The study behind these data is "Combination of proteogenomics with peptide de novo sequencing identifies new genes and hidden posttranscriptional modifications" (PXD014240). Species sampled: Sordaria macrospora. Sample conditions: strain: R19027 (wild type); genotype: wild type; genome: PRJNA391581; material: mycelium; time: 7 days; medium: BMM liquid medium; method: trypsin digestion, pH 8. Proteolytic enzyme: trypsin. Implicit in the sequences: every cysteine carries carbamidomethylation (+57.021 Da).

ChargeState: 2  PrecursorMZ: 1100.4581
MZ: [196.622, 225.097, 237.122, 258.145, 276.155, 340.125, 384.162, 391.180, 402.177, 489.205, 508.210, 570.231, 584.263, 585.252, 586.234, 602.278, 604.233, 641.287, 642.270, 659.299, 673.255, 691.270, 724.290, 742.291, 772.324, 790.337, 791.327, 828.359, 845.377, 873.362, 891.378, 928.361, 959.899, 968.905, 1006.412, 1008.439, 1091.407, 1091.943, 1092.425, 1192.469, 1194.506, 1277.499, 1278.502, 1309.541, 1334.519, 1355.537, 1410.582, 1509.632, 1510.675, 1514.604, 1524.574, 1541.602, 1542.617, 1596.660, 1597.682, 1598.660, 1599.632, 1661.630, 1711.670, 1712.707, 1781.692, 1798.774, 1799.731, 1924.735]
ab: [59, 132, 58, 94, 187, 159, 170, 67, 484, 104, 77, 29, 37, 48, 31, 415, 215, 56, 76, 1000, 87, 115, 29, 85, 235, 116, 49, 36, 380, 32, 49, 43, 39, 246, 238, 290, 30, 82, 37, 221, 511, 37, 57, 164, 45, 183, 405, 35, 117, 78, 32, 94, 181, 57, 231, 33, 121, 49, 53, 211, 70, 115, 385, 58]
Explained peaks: 276.155: y(2) | 391.180: y(3) | 602.278: y(5) | 659.299: y(6) | 845.377: y(7) | 1008.439: y(8) | 1194.506: y(10) | 1309.541: y(11) | 1410.582: y(12) | 1509.632: y(13) | 1596.660: y(14) | 1798.774: y(16) | 402.177: b(3) | 489.205: b(4) | 604.233: b(5) | 691.270: b(6) | 790.337: b(7) | 891.378: b(8) | 1006.412: b(9) | 1192.469: b(11) | 1355.537: b(12) | 1541.602: b(13) | 1598.660: b(14) | 1924.735: b(17) | 258.145: y(2)-H2O | 584.263: y(5)-H2O | 585.252: y(5)-NH3 | 641.287: y(6)-H2O | 642.270: y(6)-NH3 | 828.359: y(7)-NH3 | 1781.692: y(16)-NH3 | 959.899: y(17)-NH3++ | 384.162: b(3)-H2O | 586.234: b(5)-H2O | 673.255: b(6)-H2O | 772.324: b(7)-H2O | 873.362: b(8)-H2O | 237.122: a(2) | 1091.943: p-NH3++ | 225.097: int HS | 340.125: int HSD
Peptide call: TYHSDSVTDGEYWGPNDEK
How sure: secure
Other contenders: nothing close
Mods: none | Precursor error: -0.6 ppm | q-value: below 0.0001 | Protein: S-adenosyl-L-methionine-dependent methyltransferase (SMACR_06301, A0A8S8Z9E5) | Position in protein: 100-118 | Species: Sordaria macrospora